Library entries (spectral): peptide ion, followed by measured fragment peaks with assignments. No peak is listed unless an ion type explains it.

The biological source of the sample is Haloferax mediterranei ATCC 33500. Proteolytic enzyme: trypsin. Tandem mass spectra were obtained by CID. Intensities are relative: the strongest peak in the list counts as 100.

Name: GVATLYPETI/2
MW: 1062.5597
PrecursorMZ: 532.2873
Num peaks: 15
72.080 60 Imm-V
86.096 100 Imm-L/I
132.099 29 y1
157.094 9 b2
215.136 8 y2-H2O
227.102 19 int(PE)
233.150 34 y2
329.183 12 b4
441.233 21 y4-H2O
459.246 52 y4
523.770 11 precursor-NH3++
604.296 8 y5-H2O
605.324 12 b6
622.313 16 y5
735.400 10 y6
Posterior probability: 99%

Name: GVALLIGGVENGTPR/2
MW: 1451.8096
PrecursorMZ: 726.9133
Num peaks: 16
86.096 39 Imm-L/I
157.097 21 b2
228.134 70 b3
341.220 100 b4
426.308 38 a5
430.243 20 y4
454.301 82 b5
567.382 43 b6
648.861 25 y13++
673.319 16 y6
681.417 17 b8
717.896 32 precursor-H2O++
829.416 35 y8
868.415 15 y9-H2O
886.438 74 y9
999.521 69 y10
Posterior probability: 99%